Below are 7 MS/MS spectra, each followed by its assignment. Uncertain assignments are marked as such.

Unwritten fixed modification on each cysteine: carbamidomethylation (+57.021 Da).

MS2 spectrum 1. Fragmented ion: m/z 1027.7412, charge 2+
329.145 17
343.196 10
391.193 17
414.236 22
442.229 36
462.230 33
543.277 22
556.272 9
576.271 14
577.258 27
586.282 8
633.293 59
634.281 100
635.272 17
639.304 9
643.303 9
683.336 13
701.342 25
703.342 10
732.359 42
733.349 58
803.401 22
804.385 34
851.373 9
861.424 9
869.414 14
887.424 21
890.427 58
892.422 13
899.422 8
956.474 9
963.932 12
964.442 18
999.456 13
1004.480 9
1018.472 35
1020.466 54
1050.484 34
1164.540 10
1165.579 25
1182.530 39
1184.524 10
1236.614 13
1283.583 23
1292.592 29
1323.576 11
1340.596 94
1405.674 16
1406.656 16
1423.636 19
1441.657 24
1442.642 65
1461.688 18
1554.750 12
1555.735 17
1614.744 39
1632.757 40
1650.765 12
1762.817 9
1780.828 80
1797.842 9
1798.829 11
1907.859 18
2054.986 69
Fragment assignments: none made
Shortlist: no reliable match

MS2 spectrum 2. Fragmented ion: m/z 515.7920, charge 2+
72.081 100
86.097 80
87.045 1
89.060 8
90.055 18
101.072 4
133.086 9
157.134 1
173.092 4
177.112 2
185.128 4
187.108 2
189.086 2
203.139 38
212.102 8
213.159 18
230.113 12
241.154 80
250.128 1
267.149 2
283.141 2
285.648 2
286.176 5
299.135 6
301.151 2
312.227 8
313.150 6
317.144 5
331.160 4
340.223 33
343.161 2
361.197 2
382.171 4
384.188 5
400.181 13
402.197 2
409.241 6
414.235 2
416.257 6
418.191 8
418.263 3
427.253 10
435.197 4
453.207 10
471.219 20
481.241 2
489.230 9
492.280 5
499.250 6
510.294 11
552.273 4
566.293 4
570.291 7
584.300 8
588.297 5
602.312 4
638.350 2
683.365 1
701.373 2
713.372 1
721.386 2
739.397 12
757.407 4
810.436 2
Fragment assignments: none made
Shortlist: no confident match

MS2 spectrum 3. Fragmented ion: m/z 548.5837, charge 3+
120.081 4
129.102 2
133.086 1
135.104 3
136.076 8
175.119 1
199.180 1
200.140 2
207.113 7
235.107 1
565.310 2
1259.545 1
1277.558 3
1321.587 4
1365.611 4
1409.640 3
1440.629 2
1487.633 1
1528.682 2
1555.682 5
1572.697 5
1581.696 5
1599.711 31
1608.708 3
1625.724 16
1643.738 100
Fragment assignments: none made
Shortlist: not identified

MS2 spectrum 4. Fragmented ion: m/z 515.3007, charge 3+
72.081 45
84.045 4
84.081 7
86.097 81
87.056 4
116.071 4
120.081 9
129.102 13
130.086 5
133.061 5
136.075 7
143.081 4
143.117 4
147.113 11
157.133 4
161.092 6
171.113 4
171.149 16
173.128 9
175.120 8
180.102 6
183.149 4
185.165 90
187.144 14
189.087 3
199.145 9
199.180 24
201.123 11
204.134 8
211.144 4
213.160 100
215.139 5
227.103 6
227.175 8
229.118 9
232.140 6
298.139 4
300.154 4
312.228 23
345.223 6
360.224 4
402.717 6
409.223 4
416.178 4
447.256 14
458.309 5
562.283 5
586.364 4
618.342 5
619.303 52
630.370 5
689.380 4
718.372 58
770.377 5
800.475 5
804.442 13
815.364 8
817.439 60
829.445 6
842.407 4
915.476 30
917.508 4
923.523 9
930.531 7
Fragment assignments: none made
Shortlist: unassigned

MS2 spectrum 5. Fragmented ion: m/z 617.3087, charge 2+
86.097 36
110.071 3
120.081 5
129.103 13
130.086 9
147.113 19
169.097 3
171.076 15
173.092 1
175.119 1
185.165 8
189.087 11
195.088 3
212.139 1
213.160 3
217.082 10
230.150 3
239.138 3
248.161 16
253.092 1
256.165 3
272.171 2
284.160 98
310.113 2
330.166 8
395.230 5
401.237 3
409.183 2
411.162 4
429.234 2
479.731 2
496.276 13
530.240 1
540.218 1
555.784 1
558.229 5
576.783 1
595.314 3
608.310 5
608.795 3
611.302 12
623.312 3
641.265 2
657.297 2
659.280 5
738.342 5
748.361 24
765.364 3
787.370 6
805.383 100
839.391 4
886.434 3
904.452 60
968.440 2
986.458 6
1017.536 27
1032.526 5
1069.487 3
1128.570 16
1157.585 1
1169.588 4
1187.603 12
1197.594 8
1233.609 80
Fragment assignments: none made
Shortlist: none found

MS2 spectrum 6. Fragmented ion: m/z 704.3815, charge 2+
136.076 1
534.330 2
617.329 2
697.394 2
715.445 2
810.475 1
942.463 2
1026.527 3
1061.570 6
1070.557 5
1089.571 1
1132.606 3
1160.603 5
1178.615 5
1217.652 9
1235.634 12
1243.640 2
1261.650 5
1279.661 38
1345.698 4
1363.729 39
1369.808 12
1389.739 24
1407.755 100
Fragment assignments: none made
Shortlist: unassigned

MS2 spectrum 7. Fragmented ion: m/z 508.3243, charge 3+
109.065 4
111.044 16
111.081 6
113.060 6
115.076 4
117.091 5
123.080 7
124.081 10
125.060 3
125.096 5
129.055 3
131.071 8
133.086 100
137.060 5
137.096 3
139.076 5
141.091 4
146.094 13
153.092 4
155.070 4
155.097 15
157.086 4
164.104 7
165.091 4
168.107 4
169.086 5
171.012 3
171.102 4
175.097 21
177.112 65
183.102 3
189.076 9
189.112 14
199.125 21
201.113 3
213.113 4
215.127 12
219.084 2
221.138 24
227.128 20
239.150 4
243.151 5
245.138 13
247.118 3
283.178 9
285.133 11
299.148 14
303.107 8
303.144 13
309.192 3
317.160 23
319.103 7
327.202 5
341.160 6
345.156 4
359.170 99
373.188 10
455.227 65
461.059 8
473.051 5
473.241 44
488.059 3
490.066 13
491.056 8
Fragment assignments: none made
Shortlist: no peptide assigned

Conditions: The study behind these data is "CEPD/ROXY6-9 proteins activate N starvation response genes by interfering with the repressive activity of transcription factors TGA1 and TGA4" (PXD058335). The sample analysed here came from Arabidopsis thaliana. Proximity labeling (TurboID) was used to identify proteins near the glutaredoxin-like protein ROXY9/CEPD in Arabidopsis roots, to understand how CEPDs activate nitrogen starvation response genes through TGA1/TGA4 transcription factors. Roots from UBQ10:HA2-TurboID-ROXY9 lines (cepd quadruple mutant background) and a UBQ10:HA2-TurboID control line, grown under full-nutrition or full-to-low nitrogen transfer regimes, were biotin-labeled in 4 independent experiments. Digest: trypsin. Measured on Q Exactive HF. The software merged each recognised isotope cluster into one peak at charge 1.